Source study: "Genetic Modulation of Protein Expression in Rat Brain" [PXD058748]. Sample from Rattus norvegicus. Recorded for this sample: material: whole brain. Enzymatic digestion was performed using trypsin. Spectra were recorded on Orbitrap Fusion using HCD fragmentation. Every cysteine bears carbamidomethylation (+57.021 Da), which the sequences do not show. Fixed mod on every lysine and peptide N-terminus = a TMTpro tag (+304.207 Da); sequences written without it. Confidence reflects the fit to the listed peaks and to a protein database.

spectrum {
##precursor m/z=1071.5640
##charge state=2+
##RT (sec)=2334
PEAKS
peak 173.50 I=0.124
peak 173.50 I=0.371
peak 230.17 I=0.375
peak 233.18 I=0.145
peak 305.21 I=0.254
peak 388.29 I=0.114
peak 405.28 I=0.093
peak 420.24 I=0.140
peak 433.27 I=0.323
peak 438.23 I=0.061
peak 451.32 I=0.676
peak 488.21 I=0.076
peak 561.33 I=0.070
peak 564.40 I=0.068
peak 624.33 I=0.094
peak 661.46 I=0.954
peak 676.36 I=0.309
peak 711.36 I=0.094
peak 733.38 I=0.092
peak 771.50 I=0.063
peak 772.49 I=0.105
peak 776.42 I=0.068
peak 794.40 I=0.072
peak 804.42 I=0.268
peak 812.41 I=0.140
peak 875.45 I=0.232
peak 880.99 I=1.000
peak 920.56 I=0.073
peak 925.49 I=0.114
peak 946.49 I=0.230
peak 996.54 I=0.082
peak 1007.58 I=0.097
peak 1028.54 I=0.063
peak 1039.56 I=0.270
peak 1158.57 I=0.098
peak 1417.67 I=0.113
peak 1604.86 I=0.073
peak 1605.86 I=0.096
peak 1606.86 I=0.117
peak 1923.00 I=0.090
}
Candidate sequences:
* QQDGAAAM[+15.9949]EMQPLK - 98%
PTMs: oxidation on M8; Mass error: +1.3 ppm; Share of listed intensity explained: 55%; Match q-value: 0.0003; Protein: Plasma membrane calcium-transporting ATPase 2 (Atp2b2, P11506); Location: 350-363; Organism: Rattus norvegicus; Observed mass: 2141.113 Da
Marked peaks: 305.21 (whole tag), 405.28 (a1), 433.27 (b1), 451.32 (y1), 561.33 (b2), 564.40 (y2), 661.46 (y3), 676.36 (b3), 733.38 (b4), 771.50 (y4-18), 772.49 (y4-17), 776.42 (a5), 804.42 (b5), 875.45 (b6), 920.56 (y5), 946.49 (b7), 1039.56 (precursor-64^2), 1158.57 (b9-64), 1417.67 (b11-64)